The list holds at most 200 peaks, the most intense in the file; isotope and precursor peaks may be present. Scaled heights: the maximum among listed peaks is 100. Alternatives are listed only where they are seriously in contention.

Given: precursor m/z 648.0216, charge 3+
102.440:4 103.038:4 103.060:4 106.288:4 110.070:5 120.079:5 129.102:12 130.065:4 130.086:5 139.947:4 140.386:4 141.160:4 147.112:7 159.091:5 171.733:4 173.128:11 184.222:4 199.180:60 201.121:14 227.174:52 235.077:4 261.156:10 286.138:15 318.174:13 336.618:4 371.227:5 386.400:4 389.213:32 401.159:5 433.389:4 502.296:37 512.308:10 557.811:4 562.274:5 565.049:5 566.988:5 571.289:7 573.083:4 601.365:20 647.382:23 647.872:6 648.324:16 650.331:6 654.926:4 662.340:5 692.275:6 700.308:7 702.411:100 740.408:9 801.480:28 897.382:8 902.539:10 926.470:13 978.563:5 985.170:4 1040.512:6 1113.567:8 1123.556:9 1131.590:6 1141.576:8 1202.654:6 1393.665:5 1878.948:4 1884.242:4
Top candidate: IILDGLDADNTVTVIAGNK
Probability correct: 0.99
Chemical formula: C84H144N22O30
Calculated monoisotopic mass: 1941.0419 Da
Error: +0.6 ppm
Bonds covered: 14 of 18
Protein: Myosin-binding protein C, slow-type (MYBPC1, Q00872)
Organism: Homo sapiens
Precursor neutral mass: 1941.043 Da
Annotation: 702.411 (y7), 199.180 (a2), 227.174 (b2), 502.296 (y5), 389.213 (y4), 801.480 (y8), 601.365 (y6), 286.138 (int LDG), 201.121 (int TV), 926.470 (b9), 318.174 (y3), 129.102 (y1-H2O), 173.128 (int TV-CO), 902.539 (y9), 512.308 (b5), 261.156 (y2), 1123.556 (b11-H2O), 740.408 (b7), 1113.567 (y11-H2O), 1141.576 (b11), 147.112 (y1), 1040.512 (b10), 650.331 (y13-H2O(2+)), 1131.590 (y11), 1202.654 (y12), 130.086 (y1-NH3)

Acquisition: The sample originates from Homo sapiens. Protease: trypsin. Spectra were acquired by HCD fragmentation.